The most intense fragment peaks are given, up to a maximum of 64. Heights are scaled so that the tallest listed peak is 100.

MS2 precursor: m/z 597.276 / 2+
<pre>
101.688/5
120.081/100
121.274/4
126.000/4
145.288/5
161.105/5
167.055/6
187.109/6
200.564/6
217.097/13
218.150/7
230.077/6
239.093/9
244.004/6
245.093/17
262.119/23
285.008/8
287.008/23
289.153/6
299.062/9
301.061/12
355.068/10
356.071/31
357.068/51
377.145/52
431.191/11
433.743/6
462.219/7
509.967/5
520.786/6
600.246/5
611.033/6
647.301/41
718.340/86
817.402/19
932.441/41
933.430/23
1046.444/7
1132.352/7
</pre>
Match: FNDVAGQDEAK
Conf.: 99%
Modified residues: none
Elemental formula: C50H76N14O20
Calculated mass: 1192.5360 Da
Bonds covered: 6 of 10
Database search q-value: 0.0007
Organism: Clostridioides difficile
Measured neutral mass: 1192.537 Da
Fragment ions: immonium F (120.081) | y2 (218.150) | internal ND (230.077) | b2-NH3 (245.093) | b2 (262.119) | b3 (377.145) | y4 (462.219) | y6 (647.301) | y7 (718.340) | y8 (817.402) | y9 (932.441)

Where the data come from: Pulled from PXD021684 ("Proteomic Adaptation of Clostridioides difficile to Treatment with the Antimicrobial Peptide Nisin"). The material is from Clostridioides difficile 630. Sample conditions: strain: 630Δerm; genotype: wild type; material: cells; medium: brain heart infusion; treatment: none (control, before nisin); time: 0 min; extract: membrane fraction; method: Q Exactive, top10 DDA. The proteins were cleaved with trypsin. MS2 fragmentation method: HCD.